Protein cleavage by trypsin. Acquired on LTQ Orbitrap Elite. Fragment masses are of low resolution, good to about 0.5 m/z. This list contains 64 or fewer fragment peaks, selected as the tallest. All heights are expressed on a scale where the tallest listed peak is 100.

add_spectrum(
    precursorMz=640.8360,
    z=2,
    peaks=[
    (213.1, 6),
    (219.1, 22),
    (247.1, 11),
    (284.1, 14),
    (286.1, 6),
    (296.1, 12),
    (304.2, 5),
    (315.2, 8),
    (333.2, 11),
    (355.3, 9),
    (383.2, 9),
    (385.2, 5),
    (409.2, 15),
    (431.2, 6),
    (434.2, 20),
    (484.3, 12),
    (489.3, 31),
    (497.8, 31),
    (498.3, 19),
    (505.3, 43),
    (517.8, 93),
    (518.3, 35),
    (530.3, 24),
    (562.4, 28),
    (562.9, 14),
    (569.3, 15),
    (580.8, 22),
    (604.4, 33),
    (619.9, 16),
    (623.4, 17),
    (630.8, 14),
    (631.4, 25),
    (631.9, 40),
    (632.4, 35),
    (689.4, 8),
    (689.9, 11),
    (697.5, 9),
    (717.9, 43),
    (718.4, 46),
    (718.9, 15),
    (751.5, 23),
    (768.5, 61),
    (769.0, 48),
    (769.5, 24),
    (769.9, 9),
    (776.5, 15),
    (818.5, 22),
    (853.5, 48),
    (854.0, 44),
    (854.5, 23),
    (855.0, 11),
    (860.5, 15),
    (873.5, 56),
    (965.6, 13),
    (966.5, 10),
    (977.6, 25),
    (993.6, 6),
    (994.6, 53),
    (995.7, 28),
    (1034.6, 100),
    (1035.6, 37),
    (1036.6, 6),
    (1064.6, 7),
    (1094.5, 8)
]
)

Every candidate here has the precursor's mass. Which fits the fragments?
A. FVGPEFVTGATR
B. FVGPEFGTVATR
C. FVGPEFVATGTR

Answer C: FVGPEFVATGTR. A count of matched b and y ions gives 11 for A, 9 for B and 13 for C.

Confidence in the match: very strong
Explained peaks:
y3	333.2
y4	434.2
y5	505.3
y6	604.4
y7	751.5
y9	977.6
y9(2+)	489.3
y10	1034.6
y10(2+)	517.8
b2	247.1
b3	304.2
b5	530.3
b7	776.5
y3-H2O	315.2
b3-H2O	286.1
b4-H2O	383.2
precursor-H2O(2+)	631.9
y10 iso1	1035.6